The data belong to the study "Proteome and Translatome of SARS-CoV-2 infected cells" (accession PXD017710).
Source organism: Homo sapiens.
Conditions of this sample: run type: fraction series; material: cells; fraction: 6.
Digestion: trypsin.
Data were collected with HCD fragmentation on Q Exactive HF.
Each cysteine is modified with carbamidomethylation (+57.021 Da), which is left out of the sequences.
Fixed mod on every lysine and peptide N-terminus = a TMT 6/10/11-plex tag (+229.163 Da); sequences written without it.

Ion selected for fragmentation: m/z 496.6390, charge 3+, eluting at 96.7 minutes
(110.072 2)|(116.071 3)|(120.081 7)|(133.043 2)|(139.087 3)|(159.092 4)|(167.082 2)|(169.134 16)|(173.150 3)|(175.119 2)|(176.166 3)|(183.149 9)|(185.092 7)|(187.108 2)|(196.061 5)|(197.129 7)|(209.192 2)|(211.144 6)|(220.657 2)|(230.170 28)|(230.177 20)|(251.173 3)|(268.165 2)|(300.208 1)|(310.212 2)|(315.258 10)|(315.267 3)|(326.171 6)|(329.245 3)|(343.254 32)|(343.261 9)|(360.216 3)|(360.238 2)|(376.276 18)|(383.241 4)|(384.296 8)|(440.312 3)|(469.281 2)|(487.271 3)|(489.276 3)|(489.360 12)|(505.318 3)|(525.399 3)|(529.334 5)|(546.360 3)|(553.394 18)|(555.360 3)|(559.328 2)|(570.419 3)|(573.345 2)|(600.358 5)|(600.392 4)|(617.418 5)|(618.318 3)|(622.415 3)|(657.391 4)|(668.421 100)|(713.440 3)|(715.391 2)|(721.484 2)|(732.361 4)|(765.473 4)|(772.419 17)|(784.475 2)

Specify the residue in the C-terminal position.
Lysine (K)

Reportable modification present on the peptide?
The answer is no.

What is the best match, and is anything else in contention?
IWQDVQLK
Match confidence: 99%

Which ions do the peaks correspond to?
y1 376.276 | y2 489.360 | y3 617.418 | b1 343.254 | b2 529.334 | b3 657.391 | b4 772.419 | y3-NH3 600.392 | a1 315.258 | W immonium 159.092 | intact tag 230.170

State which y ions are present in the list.
y1, y2 and y3.